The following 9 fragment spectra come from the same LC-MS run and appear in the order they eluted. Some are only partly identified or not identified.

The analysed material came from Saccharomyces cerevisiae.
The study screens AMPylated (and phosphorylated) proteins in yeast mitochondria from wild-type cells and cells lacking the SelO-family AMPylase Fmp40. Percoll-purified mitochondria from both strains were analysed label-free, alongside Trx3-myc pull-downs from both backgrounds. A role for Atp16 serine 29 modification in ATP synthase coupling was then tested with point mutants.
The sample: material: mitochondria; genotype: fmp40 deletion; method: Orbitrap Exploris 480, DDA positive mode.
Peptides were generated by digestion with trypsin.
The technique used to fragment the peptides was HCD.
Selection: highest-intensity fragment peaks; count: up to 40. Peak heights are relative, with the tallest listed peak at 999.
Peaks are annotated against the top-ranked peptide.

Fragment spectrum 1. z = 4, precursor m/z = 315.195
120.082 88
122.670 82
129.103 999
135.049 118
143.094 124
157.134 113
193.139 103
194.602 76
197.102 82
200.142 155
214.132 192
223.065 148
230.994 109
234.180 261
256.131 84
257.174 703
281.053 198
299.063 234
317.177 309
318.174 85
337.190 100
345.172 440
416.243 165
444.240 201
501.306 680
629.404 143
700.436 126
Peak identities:
501.306	y5
629.404	y6 +K
700.436	y7 +A
214.132	b2 +RG
345.172	b3 +M
444.240	b4 +V
129.103	y1-H2O
197.102	b2-NH3
317.177	a3
416.243	a4
256.131	internal-PGT
Putative peptide: RGMVLAKPGTVK at M+1
Estimated confidence: firm
Elemental formula: C55H101N17O14S
Protein: Elongation factor Tu, mitochondrial (TUF1, P02992)
Location: 328-339

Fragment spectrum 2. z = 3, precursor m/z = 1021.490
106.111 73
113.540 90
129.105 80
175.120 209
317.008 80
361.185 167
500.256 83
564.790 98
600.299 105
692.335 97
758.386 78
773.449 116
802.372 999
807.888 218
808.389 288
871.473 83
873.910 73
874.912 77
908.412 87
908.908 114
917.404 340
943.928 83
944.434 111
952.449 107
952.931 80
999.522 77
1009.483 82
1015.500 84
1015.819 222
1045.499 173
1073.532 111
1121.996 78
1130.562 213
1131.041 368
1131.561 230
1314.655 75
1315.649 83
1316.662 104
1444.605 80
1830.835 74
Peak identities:
175.120	y1 +R
361.185	y3 +AD
802.372	y7
917.404	y8 +D
1045.499	y9 +K
1316.662	y12 +SAL
874.912	y16 2+
758.386	b6
871.473	b7 +I
999.522	b8 +Q
500.256	b8 2+
564.790	b9 2+ +E
600.299	b10 2+ +A
808.389	b14 2+
873.910	b15 2+ +M
952.931	b17 2+ +SA
1009.483	b18 2+ +L
1073.532	b19 2+ +K
1131.041	b20 2+ +D
692.335	b12-H2O 2+
908.412	b16-H2O 2+
908.908	b16-NH3 2+
943.928	b17-H2O 2+
944.434	b17-NH3 2+
1015.500	parent-H2O 3+
1015.819	parent-NH3 3+
Putative peptide: HRTPHEIQEAN[+0.9840]SVDMSALKDPQTDADR
Estimated confidence: fair
Close rivals: HRTPHEIQEANSVDMSALKDPQTDADR at M+1, speculative
Protein: Cytochrome b-c1 complex subunit Rieske, mitochondrial (RIP1, P08067)
Location: 120-146

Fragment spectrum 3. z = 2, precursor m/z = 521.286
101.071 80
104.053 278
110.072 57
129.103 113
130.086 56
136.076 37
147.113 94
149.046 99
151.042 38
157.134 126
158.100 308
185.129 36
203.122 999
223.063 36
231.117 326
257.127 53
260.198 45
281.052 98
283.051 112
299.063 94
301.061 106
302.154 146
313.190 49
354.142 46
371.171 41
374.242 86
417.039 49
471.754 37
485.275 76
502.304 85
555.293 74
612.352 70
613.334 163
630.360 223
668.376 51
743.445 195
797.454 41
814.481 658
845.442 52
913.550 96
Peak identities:
147.113	y1 +K
260.198	y2 +L
845.442	y7
471.754	y8 2+ +P
129.103	y1-H2O
130.086	y1-NH3
101.071	imm. Q
Putative peptide: VPNN[+0.9840]DLQLK
Estimated confidence: tentative
Close rivals: VPN[+0.9840]NDLQLK, speculative

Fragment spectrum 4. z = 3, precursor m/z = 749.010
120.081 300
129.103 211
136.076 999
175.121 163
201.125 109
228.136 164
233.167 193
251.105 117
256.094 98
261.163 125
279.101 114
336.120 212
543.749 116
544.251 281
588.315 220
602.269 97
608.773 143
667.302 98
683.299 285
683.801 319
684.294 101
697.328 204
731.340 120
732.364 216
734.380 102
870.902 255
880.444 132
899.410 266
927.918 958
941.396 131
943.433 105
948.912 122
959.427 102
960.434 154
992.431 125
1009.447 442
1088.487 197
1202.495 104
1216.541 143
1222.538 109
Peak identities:
261.163	b2 +IF
948.912	b17 2+
992.431	b18 2+ +S
129.103	y1-H2O
233.167	a2
120.081	imm. F
Putative peptide: IFSPDSEKDM[+15.9949]LTNSEEGSNK at M+1
Estimated confidence: tentative

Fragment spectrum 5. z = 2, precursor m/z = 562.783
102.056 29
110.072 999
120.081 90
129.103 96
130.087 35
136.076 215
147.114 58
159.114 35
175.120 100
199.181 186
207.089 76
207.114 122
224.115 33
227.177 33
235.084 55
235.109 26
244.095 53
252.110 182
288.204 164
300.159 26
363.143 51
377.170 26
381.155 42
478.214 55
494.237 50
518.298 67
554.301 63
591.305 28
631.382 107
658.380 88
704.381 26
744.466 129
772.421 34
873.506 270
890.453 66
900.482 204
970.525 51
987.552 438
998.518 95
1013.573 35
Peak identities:
147.114	y1 +K
377.170	y3 +N[+0.9840]D
478.214	y4 +T
591.305	y5 +I
704.381	y6 +L
890.453	y8 +GE
235.109	b2 +AY
129.103	y1-H2O
130.087	y1-NH3
207.114	a2
102.056	imm. E
136.076	imm. Y
Putative peptide: AYGELITN[+0.9840]DK
Estimated confidence: fair

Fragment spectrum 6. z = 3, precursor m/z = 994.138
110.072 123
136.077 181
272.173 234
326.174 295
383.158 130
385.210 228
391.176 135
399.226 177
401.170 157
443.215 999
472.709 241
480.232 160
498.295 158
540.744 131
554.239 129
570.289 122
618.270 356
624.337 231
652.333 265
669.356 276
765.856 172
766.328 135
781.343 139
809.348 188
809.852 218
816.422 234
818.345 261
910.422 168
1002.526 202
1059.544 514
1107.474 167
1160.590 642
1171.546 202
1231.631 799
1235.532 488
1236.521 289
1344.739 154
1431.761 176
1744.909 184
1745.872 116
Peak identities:
272.173	y2 +PR
816.422	y7
1002.526	y9 +SV
1059.544	y10 +G
1160.590	y11 +T
1231.631	y12 +A
1431.761	y14 +SI
480.232	b4
781.343	b7 +PGM[+15.9949]
391.176	b7 2+
472.709	b8 2+ +Y
1107.474	b9 +Y
554.239	b9 2+
1235.532	b10 +Q
618.270	b10 2+
818.345	b14 2+
910.422	b16 2+ +IA
766.328	b13-NH3 2+
809.348	b14-H2O 2+
401.170	internal-PSES
110.072	imm. H
136.077	imm. Y
809.852	b14-H2O 2+ isotope
Putative peptide: HRDAPGM[+15.9949]YYQPSESIATGSVNSETIPR at M+1
Estimated confidence: firm
Elemental formula: C126H195N37O45S
Protein: Large ribosomal subunit protein mL58 (MRPL20, P22354)
Location: 47-73

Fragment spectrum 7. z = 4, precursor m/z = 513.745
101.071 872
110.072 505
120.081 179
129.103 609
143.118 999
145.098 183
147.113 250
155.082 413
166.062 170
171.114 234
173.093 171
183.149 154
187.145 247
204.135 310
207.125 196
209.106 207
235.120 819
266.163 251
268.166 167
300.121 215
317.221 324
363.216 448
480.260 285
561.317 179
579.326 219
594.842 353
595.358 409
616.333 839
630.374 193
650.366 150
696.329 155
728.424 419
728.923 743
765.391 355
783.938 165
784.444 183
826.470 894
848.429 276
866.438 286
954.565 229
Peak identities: none made
Putative peptide: unassigned

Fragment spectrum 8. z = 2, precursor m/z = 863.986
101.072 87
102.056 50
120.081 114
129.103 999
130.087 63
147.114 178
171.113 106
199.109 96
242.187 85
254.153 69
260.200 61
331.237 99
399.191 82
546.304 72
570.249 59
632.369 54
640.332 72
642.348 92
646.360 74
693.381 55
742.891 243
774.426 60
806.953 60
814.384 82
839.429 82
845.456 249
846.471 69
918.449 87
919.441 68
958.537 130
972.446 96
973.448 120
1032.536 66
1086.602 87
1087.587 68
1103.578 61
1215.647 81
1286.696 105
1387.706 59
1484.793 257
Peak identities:
147.114	y1 +K
260.200	y2 +L
331.237	y3 +A
646.360	y5 +WE
774.426	y6 +Q
845.456	y7 +A
958.537	y8 +L
1086.602	y9 +Q
1215.647	y10 +E
1286.696	y11 +A
1387.706	y12 +T
1484.793	y13 +P
742.891	y13 2+
806.953	y14 2+ +K
242.187	b2 +IK
129.103	y1-H2O
130.087	y1-NH3
171.113	internal-PT-CO
199.109	internal-PT
399.191	internal-PTAE
640.332	internal-PTAEQL
101.072	imm. Q
102.056	imm. E
Putative peptide: IKPTAEQLAQWEALK at M+1
Estimated confidence: firm
Elemental formula: C79H128N20O23
Protein: Small ribosomal subunit protein uS7m (RSM7, P47150)
Location: 88-102

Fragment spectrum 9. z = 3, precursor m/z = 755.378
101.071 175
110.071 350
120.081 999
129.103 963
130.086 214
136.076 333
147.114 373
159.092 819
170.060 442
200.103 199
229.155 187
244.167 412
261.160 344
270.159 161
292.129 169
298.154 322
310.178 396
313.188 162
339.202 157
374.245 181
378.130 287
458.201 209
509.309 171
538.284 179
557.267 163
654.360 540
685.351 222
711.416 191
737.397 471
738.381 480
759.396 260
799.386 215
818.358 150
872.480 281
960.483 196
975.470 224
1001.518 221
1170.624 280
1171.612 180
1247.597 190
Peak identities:
147.114	y1 +K
310.178	y2 +Y
538.284	y4 +ID
685.351	y5 +F
960.483	y7 +QF
1170.624	y9 +PL
818.358	b7
129.103	y1-H2O
130.086	y1-NH3
298.154	b2-NH3
339.202	internal-PLQ
101.071	imm. Q
110.071	imm. H
120.081	imm. F
136.076	imm. Y
159.092	imm. W
Putative peptide: WKDGGHHQFPLQFFIDYK at M+1
Estimated confidence: good
Close rivals: WKDGGHHQ[+0.9840]FPLQFFIDYK, speculative
Elemental formula: C110H147N27O26
Protein: Probable oxidoreductase AIM17 (AIM17, P23180)
Location: 109-126